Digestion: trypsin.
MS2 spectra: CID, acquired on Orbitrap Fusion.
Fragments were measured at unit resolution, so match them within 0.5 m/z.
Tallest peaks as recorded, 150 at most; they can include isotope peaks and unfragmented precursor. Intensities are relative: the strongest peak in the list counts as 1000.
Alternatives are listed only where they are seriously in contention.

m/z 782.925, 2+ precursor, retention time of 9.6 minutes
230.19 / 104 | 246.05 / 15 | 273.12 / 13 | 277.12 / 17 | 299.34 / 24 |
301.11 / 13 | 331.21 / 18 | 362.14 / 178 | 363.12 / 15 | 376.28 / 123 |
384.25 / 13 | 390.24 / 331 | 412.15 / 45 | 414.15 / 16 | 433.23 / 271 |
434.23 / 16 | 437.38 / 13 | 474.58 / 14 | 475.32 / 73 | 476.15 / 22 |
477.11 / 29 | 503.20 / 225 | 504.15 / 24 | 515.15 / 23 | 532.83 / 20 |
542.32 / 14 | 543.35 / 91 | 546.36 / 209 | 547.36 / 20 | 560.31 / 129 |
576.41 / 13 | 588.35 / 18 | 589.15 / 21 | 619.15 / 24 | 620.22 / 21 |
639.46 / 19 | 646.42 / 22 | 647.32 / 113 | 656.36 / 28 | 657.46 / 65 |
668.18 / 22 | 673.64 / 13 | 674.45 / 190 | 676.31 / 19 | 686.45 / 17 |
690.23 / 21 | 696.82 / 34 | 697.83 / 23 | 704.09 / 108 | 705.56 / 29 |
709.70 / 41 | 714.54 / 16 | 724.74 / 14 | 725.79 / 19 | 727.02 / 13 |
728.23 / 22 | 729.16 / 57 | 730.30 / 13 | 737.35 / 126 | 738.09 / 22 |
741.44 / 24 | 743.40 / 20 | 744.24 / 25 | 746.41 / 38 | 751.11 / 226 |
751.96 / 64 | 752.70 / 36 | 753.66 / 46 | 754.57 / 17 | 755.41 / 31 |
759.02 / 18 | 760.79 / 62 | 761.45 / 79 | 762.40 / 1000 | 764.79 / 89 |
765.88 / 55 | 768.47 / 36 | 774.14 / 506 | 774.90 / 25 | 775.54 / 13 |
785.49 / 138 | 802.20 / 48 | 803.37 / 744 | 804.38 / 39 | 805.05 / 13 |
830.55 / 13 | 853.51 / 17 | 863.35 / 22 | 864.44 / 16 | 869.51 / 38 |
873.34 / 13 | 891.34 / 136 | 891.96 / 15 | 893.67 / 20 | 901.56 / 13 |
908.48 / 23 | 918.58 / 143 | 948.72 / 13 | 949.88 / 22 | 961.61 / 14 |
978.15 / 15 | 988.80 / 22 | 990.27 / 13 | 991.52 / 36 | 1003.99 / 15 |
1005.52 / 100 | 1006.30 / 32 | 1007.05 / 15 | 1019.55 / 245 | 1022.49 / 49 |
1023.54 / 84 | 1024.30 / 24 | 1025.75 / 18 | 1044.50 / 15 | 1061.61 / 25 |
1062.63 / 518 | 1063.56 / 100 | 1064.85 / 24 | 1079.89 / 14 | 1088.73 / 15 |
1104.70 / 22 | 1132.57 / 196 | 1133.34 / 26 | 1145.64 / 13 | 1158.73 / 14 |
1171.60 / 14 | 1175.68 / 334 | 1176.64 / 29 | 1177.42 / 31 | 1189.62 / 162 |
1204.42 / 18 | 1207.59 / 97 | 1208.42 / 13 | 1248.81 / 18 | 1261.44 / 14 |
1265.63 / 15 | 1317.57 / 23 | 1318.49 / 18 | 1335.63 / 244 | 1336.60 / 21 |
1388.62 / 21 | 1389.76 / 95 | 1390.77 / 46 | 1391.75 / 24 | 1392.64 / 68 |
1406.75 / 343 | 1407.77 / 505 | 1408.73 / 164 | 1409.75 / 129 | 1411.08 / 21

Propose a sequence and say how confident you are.
[+229.1629]-C[+57.0215]IGSDEQLGK[+229.1629] (prob. 99%)

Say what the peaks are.
376.28  y_1
433.23  y_2
546.36  y_3
674.45  y_4
803.37  y_5
918.58  y_6
1005.52  y_7
1062.63  y_8
1175.68  y_9
390.24  b_1
560.31  b_3
647.32  b_4
762.40  b_5
891.34  b_6
1019.55  b_7
1132.57  b_8
1189.62  b_9
656.36  y_4-H2O
657.46  y_4-NH3
785.49  y_5-H2O
543.35  b_3-NH3
362.14  a_1
475.32  a_2
991.52  a_7
503.20  b_2 or y_7 2+
774.14  precursor-H2O 2+
434.23  y_2 isotope
547.36  y_3 isotope
804.38  y_5 isotope
1063.56  y_8 isotope
1176.64  y_9 isotope